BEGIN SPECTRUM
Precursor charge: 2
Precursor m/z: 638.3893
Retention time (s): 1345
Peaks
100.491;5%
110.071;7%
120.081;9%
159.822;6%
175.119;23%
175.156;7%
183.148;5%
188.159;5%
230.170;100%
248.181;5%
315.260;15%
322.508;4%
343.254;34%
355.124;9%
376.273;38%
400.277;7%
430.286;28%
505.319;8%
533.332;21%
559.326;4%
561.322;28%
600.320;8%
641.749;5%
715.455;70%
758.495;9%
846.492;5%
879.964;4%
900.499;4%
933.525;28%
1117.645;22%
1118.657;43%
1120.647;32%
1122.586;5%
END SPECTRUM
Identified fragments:
- y1 +K[+229.1629], 376.273
- y2 +E, 505.319
- y4 +PL, 715.455
- y5 +M, 846.492
- y6 +S, 933.525
- b1 +[+229.1629]-L, 343.254
- b2 +S, 430.286
- b3 +M, 561.322
- b6 +PLE, 900.499
- a1, 315.260
- a3, 533.332
- tag ion, 230.170
Interpretation: [+229.1629]-LSMPLEK[+229.1629] [99%]
Formula: C52[13C]8H104N10[15N]2O15S | Calculated monoisotopic mass: 1274.7674 Da | Precursor mass error: -2.6 ppm | Intensity explained: 63% | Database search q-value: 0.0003 | Source protein: RNA polymerase sigma factor RpoD (rpoD, A0A3T1CIW0) | Stretches of unproven order: P4-L5

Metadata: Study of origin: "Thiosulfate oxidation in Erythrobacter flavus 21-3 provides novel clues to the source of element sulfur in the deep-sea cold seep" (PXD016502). The sample derives from Qipengyuania flava. Cells lysed in 8 M urea with sonication, reduced, alkylated and digested with trypsin; TMT labelled; high-pH reversed-phase fractionation into 18 fractions; nanoLC-MS/MS on a Q Exactive Plus with an EASY-nLC 1000. The digestion used trypsin. Note that the data were acquired on Q Exactive Plus with HCD fragmentation.